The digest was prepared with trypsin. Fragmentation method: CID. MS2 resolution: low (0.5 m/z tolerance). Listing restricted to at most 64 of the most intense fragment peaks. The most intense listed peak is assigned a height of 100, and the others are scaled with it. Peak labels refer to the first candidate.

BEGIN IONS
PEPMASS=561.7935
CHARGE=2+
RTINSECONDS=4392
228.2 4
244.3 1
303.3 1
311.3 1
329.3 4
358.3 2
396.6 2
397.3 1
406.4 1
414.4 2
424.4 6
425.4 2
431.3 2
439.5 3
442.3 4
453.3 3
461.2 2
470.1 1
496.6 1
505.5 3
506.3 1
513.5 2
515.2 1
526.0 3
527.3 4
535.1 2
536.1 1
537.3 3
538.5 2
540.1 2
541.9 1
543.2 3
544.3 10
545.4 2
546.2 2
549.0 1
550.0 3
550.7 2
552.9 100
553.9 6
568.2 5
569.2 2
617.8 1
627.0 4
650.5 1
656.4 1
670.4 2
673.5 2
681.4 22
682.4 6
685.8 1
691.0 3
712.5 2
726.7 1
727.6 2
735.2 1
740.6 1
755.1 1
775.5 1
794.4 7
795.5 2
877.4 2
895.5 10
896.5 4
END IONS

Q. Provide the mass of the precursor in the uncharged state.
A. The calculation (m/z − 1.00728) × 2 returns 1121.572 Da.

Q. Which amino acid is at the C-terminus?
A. R (arginine).

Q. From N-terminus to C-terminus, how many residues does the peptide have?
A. A total of 9 residues.

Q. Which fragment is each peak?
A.
m/z 453.3: y3
m/z 568.2: y4
m/z 681.4: y5
m/z 794.4: y6
m/z 895.5: y7
m/z 228.2: b2
m/z 329.3: b3
m/z 442.3: b4
m/z 670.4: b6
m/z 424.4: b4-H2O
m/z 537.3: b5-H2O
m/z 552.9: precursor-H2O^2
m/z 569.2: y4 M+1
m/z 682.4: y5 M+1
m/z 795.5: y6 M+1
m/z 896.5: y7 M+1

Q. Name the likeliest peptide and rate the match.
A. LNTIIDYDR
Estimated confidence: 0.99

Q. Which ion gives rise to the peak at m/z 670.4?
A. The signal at m/z 670.4 is annotated b6: the first 6 residues (LNTIID), charge 1+.